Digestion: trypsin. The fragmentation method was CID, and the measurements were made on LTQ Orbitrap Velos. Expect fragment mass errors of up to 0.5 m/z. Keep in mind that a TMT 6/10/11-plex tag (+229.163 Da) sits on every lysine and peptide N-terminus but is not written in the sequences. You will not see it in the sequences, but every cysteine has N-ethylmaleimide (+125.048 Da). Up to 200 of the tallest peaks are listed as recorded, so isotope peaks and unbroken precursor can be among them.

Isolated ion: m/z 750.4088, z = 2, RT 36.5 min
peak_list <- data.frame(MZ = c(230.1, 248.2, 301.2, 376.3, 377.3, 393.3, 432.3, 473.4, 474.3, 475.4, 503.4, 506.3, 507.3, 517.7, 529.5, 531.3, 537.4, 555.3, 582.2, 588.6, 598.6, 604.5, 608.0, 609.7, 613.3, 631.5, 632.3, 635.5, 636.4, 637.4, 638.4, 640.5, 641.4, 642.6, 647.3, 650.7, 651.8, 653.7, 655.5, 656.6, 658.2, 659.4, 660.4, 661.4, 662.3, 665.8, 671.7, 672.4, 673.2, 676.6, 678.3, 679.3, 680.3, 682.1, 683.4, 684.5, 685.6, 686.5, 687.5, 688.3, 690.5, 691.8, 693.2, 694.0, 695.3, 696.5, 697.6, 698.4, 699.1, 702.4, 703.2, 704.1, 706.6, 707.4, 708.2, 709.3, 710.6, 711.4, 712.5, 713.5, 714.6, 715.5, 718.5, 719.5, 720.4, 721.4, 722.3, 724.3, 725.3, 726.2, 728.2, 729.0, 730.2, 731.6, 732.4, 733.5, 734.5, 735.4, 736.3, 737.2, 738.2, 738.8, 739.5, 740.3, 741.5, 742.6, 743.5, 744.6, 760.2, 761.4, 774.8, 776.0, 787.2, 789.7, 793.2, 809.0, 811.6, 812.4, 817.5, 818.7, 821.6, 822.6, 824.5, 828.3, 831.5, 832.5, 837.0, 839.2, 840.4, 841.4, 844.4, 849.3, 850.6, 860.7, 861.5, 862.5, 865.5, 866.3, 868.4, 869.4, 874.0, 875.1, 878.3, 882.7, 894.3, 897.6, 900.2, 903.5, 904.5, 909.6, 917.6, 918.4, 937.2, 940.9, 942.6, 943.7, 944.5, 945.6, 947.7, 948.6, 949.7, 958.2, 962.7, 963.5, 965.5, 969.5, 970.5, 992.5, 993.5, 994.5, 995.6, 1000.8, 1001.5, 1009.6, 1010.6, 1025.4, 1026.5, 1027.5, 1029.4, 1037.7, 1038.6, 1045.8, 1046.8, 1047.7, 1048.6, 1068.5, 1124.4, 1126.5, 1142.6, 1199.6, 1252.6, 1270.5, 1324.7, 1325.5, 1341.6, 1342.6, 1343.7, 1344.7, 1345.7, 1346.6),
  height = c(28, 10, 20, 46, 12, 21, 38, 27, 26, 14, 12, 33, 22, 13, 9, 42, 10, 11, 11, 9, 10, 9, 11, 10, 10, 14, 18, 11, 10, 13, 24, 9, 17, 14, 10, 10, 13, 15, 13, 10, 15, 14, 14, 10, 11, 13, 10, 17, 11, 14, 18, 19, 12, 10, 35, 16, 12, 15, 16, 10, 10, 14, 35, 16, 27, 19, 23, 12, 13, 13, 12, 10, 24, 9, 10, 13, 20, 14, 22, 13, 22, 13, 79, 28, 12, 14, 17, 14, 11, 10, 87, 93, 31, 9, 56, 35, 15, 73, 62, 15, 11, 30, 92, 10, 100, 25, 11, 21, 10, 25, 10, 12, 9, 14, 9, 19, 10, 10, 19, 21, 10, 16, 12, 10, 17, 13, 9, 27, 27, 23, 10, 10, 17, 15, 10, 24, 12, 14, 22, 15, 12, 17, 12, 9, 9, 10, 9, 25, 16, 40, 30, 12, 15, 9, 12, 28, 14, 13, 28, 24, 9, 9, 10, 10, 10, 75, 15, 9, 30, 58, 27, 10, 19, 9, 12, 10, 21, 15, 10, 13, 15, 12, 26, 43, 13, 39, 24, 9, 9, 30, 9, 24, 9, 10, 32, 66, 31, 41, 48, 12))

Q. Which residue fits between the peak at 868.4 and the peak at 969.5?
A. It works out to 101.1, which fits threonine (T) (residue mass 101.0).

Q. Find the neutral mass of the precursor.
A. That works out to 1498.803 Da: (m/z − 1.00728) × 2.

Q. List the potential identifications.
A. AMVTETMMK
Match confidence: confident, 99%

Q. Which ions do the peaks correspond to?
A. 741.5 parent-H2O(2+), 739.5 y4, 969.5 y6, 376.3 y1, 531.3 b3, 1068.5 y7, 432.3 b2, 993.5 b7, 1199.6 y8, 761.4 b5, 638.4 y3, 862.5 b6, 507.3 y2, 868.4 y5, 301.2 b1, 632.3 b4, 970.5 y6 isotope, 869.4 y5 isotope, 377.3 y1 isotope, 503.4 a3, 740.3 y4 isotope

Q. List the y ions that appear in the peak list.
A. y1, y2, y3, y4, y5, y6, y7 and y8.

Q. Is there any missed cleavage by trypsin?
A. Zero.

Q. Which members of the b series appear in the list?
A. b1, b2, b3, b4, b5, b6 and b7.

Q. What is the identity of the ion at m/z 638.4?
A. At m/z 638.4: y3, corresponding to the last 3 residues (MMK), charge 1+.